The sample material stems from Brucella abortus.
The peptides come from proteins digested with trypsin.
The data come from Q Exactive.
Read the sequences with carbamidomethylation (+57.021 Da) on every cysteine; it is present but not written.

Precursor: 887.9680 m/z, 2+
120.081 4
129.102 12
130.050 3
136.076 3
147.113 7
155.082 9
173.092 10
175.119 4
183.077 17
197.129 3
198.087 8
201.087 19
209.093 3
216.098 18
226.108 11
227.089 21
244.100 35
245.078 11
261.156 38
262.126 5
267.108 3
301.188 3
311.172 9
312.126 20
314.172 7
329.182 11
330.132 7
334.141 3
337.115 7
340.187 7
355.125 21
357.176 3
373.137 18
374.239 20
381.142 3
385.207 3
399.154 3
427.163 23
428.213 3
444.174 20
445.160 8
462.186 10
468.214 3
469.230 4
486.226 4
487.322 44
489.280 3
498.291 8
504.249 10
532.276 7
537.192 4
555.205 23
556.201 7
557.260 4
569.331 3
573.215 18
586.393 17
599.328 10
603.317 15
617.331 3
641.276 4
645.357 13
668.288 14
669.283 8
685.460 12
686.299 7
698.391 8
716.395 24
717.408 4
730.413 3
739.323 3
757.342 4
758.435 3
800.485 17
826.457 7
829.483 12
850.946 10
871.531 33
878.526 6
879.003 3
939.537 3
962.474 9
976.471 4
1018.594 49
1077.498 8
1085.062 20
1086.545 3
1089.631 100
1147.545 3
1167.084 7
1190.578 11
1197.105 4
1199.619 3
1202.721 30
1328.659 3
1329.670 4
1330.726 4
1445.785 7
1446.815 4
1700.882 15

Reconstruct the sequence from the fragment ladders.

The precursor appears at m/z 887.9680 with charge 2+; its neutral mass is 1773.921 Da.

Reading the y ions from the C-terminus, with water plus a proton (19.018) as the start:
y1 147.113: +128.095 = K
y2 261.156: +114.043 = N
y3 374.239: +113.083 = L/I
y4 487.322: +113.083 = L/I
y5 586.393: +99.071 = V
y6 685.460: +99.067 = V
y7 800.485: +115.025 = D
y8 871.531: +71.046 = A
y9 1018.594: +147.063 = F
y10 1089.631: +71.037 = A
y11 1202.721: +113.090 = L/I
Between the last y ion and the whole peptide (MH+): 572.21 = a gap, not read here

b-ion series, N-terminus onward, starting at 1.007 (a proton):
b2 201.087: +200.080 = maybe A + E; order not shown
b3 330.132: +129.045 = E
b4 445.160: +115.028 = D
b5 573.215: +128.055 = Q
b6 686.299: +113.084 = L/I
b7 757.342: +71.043 = A

These steps get as far as [200.080 Da]EDQLAFADVVLLNK, leaving the gaps open. Any L could be I.

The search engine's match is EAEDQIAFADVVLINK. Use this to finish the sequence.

EA weighs 200.080, for the gap of 200.080.
The peptide's calculated mass is 1773.915 Da.

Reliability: near certain, 99%
Peak annotations: {"Imm-F": 120.081, "y1-H2O": 129.102, "y1": 147.113, "a2": 173.092, "b2-H2O": 183.077, "b2": 201.087, "int ED": 245.078, "y2": 261.156, "int DVV": 314.172, "b3": 330.132, "int FAD": 334.141, "int EDQ-H2O": 355.125, "int DQI": 357.176, "int EDQ": 373.137, "y3": 374.239, "int ADVV": 385.207, "int DQIA": 428.213, "int AEDQ": 444.174, "b4": 445.160, "y4": 487.322, "b5-H2O": 555.205, "b5": 573.215, "y5": 586.393, "b6-H2O": 668.288, "b6-NH3": 669.283, "y6": 685.460, "b6": 686.299, "b7-H2O": 739.323, "b7": 757.342, "y7": 800.485, "y8": 871.531, "y9": 1018.594, "y10": 1089.631, "y11": 1202.721, "y13": 1445.785}
Likely also present: NTLYPEIEPFKEEMLQVSSLHR (3+), giving y1 175.119, b2 216.098, b3 329.182, y5 599.328, y6 698.391, y7 826.457, y8 939.537, y10 1199.619, y11 1328.659, y14 1700.882